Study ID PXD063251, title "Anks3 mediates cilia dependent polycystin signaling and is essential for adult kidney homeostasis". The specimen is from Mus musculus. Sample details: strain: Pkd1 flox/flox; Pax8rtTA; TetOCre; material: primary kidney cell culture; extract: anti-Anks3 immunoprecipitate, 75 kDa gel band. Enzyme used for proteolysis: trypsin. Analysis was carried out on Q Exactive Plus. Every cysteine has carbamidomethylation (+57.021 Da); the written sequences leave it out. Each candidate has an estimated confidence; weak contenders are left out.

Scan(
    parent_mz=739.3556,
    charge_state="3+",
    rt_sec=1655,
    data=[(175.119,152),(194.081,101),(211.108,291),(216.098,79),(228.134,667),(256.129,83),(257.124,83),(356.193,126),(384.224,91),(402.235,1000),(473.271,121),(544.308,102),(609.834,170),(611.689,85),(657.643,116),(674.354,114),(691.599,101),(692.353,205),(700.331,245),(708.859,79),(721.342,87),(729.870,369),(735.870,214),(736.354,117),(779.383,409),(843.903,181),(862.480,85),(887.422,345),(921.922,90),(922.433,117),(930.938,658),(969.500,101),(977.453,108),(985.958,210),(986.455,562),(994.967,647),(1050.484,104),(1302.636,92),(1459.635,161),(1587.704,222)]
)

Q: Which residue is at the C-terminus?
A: Lysine (K).

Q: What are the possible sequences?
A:
#1 VQQSSESSGNSRPQAEAAPGTK | 0.99

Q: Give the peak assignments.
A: y4 402.235 | b2 228.134 | y19++ 930.938 | y20++ 994.967 | y20-NH3++ 986.455 | y16++ 779.383 | y18++ 887.422 | b2-NH3 211.108 | y15++ 735.870 | y20-H2O++ 985.958 | y14++ 692.353 | y17++ 843.903 | b3 356.193 | y5 473.271 | y19-NH3++ 922.433 | y21-NH3++ 1050.484 | y6 544.308 | y10 969.500 | y4-H2O 384.224 | PGT internal 256.129 | QQ internal 257.124 | QS internal 216.098